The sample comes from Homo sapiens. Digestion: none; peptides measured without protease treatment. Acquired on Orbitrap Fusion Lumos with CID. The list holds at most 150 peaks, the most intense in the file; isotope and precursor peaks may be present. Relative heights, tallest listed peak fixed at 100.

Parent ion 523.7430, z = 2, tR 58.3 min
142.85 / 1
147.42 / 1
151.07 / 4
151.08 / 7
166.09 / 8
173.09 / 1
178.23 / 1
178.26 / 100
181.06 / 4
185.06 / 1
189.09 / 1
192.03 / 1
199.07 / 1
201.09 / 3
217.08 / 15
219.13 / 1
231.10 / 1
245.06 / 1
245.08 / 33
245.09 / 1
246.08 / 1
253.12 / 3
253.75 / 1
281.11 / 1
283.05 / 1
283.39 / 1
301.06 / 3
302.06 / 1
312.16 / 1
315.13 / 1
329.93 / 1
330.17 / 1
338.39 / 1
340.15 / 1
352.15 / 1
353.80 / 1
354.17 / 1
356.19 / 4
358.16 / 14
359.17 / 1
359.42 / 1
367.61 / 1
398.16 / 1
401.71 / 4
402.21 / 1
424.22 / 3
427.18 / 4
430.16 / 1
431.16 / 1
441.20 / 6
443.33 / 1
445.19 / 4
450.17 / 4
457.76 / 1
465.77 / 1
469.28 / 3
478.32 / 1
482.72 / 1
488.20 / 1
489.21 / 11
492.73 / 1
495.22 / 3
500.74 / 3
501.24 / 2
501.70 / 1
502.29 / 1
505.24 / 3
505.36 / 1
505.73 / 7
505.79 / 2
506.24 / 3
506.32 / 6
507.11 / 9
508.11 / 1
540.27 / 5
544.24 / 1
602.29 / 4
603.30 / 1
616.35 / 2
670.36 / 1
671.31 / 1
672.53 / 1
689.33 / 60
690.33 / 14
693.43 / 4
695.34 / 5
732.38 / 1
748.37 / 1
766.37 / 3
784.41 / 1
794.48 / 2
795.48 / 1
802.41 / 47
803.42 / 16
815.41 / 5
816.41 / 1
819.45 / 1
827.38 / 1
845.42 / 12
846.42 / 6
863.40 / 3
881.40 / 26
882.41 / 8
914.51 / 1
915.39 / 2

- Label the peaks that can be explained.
  166.09: y1, 281.11: y2, 352.15: y3, 489.21: y4, 602.29: y5, 689.33: y6, 802.41: y7, 401.71: y7 2+, 245.08: b2, 358.16: b3, 445.19: b4, 695.34: b6, 766.37: b7, 881.40: b8, 441.20: b8 2+, 671.31: y6-H2O, 784.41: y7-H2O, 340.15: b3-H2O, 427.18: b4-H2O, 540.27: b5-H2O, 748.37: b7-H2O, 217.08: a2, 330.17: a3, 246.08: b2 iso1, 359.17: b3 iso1, 402.21: y7 2+ iso1, 603.30: y5 iso1, 690.33: y6 iso1, 803.42: y7 iso1, 882.41: b8 iso1

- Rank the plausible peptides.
  DEISIHADF (high, 99%)

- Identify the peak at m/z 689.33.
  The peak at m/z 689.33 is assigned to y6, which represents the last 6 residues (SIHADF), charge 1+.